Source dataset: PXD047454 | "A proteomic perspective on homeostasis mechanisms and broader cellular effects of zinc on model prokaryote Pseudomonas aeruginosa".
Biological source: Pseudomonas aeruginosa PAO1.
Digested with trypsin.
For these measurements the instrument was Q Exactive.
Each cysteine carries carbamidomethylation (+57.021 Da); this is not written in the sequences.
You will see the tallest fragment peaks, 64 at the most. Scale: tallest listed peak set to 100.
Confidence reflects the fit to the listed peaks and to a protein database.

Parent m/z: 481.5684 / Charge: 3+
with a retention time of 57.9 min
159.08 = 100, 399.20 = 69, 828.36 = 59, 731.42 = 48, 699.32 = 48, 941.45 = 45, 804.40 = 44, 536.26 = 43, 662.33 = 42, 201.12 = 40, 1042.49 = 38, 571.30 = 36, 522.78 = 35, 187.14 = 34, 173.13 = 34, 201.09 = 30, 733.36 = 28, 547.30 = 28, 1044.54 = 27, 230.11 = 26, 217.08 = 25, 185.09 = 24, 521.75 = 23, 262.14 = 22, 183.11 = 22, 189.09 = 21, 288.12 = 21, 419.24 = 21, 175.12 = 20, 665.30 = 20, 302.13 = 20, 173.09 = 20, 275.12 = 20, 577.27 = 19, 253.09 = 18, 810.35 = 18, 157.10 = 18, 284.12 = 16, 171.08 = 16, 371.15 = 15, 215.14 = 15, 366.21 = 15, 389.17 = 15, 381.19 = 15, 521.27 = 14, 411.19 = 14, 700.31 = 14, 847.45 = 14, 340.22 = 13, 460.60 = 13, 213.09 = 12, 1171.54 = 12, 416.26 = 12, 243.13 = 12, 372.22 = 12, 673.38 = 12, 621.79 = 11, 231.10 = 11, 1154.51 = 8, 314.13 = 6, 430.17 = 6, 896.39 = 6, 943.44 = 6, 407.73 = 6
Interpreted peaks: y3 at 399.20 | y6 at 828.36 | y5 at 699.32 | y7 at 941.45 | y4 at 536.26 | b2 at 201.12 | y8 at 1042.49 | a2 at 173.13 | y8 2+ at 521.75 | y2 at 262.14 | b2-H2O at 183.11 | int(SAE) at 288.12 | y11 2+ at 665.30 | int(AET) at 302.13 | y9-H2O 2+ at 577.27 | y6-H2O at 810.35 | int(AET-H2O) at 284.12 | int(SAET) at 389.17 | y3-H2O at 381.19 | y9 at 1171.54 | y10 2+ at 621.79 | y9-NH3 at 1154.51 | int(EYH) at 430.17
ID: ISAETLEYHHDK, confident
Chemical formula: C63H95N17O22 | Calculated mass: 1441.6838 Da | Explained intensity: 41% | Bond coverage: 10 of 11 | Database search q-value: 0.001 | From protein: Superoxide dismutase [Fe] (sodB, P53641) | Organism: Pseudomonas aeruginosa | Measured neutral mass: 1441.683 Da | Peptide ends: one end was not made by the enzyme | Order taken from the database: D11-K12